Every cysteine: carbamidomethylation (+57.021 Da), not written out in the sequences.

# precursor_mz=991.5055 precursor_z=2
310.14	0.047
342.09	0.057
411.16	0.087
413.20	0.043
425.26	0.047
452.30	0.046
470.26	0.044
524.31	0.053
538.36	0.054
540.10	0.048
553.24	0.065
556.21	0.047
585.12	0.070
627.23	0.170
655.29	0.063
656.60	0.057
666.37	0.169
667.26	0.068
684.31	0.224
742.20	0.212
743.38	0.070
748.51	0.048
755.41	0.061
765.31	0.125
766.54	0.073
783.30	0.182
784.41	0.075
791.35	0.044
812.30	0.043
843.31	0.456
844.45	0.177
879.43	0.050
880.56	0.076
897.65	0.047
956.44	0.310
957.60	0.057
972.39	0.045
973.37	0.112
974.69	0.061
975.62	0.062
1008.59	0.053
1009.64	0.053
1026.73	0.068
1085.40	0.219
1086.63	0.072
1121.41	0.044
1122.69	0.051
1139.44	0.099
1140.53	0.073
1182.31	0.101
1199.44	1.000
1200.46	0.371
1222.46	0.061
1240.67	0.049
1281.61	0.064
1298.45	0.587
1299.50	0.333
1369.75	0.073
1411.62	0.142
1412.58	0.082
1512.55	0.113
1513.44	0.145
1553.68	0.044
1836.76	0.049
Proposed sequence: VELQTLVNEITDSETYK
Est. probability: 0.99
PTMs: none; Elemental formula: C86H140N20O33; Theoretical neutral mass: 1980.9892 Da; Precursor mass error: +3.7 ppm; Cleavages seen: 13 of 16; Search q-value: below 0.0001; From protein: Type I restriction enzyme EcoKI endonuclease subunit (hsdR, P08956); Protein's organism: Escherichia coli; Measured neutral mass: 1980.996 Da
What each peak is:
- 1199.44: y10
- 1298.45: y11
- 843.31: y7
- 1200.46: y10 isotope
- 1299.50: y11 isotope
- 956.44: y8
- 684.31: b6
- 1085.40: y9
- 742.20: y6
- 783.30: b7
- 844.45: y7 isotope
- 627.23: y5
- 666.37: b6-H2O
- 1411.62: y12
- 765.31: b7-H2O
- 1512.55: y13
- 1139.44: b10
- 411.16: y3
- 1412.58: y12 isotope
- 784.41: b7 isotope
- 1140.53: b10 isotope
- 743.38: y6 isotope
- 553.24: b5-H2O
- 1281.61: y11-NH3
- 755.41: a7
- 342.09: b3
- 957.60: y8 isotope
- 1008.59: b9-H2O
- 879.43: b8-H2O
- 1240.67: b11
- 540.10: y4
- 310.14: y2
- 452.30: b4-H2O
- 470.26: b4
- 1553.68: b14-H2O

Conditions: The origin of the sample is Escherichia coli. The sample: material: cells. Proteins were proteolysed with trypsin. For these measurements the instrument was LTQ Orbitrap Elite and fragmentation was done by CID. The fragment scans are low resolution (about ±0.5 m/z).